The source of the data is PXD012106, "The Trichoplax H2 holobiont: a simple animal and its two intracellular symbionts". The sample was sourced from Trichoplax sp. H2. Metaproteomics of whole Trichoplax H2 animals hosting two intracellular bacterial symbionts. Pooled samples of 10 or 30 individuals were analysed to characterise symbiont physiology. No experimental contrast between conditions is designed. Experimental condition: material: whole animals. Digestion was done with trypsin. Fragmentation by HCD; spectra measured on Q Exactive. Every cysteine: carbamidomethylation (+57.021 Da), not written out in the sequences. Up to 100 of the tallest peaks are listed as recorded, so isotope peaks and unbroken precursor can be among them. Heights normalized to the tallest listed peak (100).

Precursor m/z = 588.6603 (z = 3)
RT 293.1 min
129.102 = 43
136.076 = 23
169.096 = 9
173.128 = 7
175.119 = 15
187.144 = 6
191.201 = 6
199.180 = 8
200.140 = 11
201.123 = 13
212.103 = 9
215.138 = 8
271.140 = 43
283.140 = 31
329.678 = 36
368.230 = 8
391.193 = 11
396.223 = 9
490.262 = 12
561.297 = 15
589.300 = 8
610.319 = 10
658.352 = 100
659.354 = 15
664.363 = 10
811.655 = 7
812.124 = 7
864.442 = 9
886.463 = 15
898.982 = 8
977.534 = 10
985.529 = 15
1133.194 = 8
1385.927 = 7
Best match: GVNLPNAIVDLPAVSER [0.99]
PTMs: none; Formula: C77H130N22O25; Monoisotopic mass: 1762.9577 Da; Mass error: +0.7 ppm; Bond coverage: 8 of 16; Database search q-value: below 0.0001; Order not fixed by the main ion series: G1-N3, L4-I8, D10-L11, S15-E16
Peaks accounted for: 175.119: y1, 391.193: y3, 490.262: y4, 561.297: y5, 658.352: y6, 329.678: y6^2, 886.463: y8, 985.529: y9, 271.140: b3, 129.102: a2, 169.096: int PA, 212.103: int PN, 283.140: int PNA, 396.223: int LPNA, 610.319: int PNAIVD, 659.354: y6+i